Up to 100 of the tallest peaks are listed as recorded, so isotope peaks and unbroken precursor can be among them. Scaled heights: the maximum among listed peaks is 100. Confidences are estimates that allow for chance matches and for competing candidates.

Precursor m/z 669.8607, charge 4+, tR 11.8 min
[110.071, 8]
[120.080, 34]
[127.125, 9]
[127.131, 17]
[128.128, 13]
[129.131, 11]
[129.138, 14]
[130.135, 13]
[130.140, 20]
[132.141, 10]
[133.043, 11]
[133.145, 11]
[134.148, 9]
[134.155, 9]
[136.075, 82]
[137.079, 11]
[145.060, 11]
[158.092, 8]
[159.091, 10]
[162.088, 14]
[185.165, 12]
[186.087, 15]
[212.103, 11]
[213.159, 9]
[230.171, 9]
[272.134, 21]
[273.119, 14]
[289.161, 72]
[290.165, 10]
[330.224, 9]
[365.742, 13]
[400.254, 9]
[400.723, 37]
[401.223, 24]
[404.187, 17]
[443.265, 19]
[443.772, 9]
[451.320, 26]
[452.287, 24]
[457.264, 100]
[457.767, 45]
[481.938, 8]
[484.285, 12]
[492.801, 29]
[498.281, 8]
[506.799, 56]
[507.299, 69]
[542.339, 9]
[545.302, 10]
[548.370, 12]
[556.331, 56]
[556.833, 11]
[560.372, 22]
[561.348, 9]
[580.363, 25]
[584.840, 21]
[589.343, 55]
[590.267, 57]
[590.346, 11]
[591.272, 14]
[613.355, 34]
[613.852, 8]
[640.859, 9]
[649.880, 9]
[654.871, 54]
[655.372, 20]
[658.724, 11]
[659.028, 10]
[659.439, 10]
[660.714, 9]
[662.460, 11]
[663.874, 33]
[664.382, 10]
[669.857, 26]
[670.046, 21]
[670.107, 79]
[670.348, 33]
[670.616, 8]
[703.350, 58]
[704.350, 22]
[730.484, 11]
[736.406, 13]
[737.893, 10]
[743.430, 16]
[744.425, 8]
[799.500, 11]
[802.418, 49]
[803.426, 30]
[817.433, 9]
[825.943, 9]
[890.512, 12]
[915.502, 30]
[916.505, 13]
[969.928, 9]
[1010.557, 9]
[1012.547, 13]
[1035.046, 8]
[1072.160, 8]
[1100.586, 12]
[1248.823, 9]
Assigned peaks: 289.161 (y2 +NR) | 404.187 (y3 +D) | 590.267 (y4 +W) | 703.350 (y5 +L) | 802.418 (y6 +V) | 915.502 (y7 +I) | 1100.586 (y9 +GQ) | 452.287 (b1 +[+304.2071]-F) | 589.343 (b2 +H) | 400.723 (b4²⁺ +PN) | 457.264 (b5²⁺ +L) | 506.799 (b6²⁺ +V) | 556.331 (b7²⁺ +V) | 584.840 (b8²⁺ +G) | 613.355 (b9²⁺ +G) | 663.874 (b10²⁺ +T) | 817.433 (b13²⁺ +YSG) | 158.092 (y1-NH3) | 272.134 (y2-NH3) | 498.281 (b6-NH3²⁺) | 654.871 (b10-H2O²⁺) | 736.406 (b11-H2O²⁺) | 561.348 (a2) | 669.857 (precursor⁴⁺) | 145.060 (internal SG) | 185.165 (internal LV-CO) | 186.087 (internal GQ) | 212.103 (internal PN) | 213.159 (internal LV) | 273.119 (internal SGQ) | 110.071 (immonium H) | 120.080 (immonium F) | 136.075 (immonium Y) | 159.091 (immonium W) | 127.125 (reporter) | 127.131 (reporter) | 128.128 (reporter) | 129.131 (reporter) | 129.138 (reporter) | 130.135 (reporter) | 130.140 (reporter) | 132.141 (reporter) | 133.145 (reporter) | 134.148 (reporter) | 134.155 (reporter) | 137.079 (immonium Y+i) | 290.165 (y2+i) | 401.223 (b4²⁺+i) | 457.767 (b5²⁺+i) | 507.299 (b6²⁺+i) | 556.833 (b7²⁺+i) | 590.346 (b2+i) | 591.272 (y4+i) | 613.852 (b9²⁺+i) | 655.372 (b10-H2O²⁺+i) | 664.382 (b10²⁺+i) | 670.107 (precursor⁴⁺+i) | 704.350 (y5+i) | 803.426 (y6+i) | 916.505 (y7+i)
Sequence: [+304.2071]-FHPNLVVGGTYSGQIVLWDNR
Confidence in the match: 0.99
Mods: a TMTpro tag on the N-terminus
Chemical formula: C117[13C]7H187N31[15N]2O33
Precursor error: -0.3 ppm
Explained intensity: 76%
Bonds covered: 17 of 20
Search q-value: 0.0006
Stretches of unproven order: P3-N4, Y11-S12, N20-R21

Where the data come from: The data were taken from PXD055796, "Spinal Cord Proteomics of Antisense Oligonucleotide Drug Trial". This sample is of Homo sapiens origin. The sample: run type: fraction series; material: spinal cord tissue; extract: high-pH reversed-phase peptide fraction; fraction: 24. The proteins had been digested by trypsin. Fragment spectra were generated by HCD and measured on Orbitrap Astral.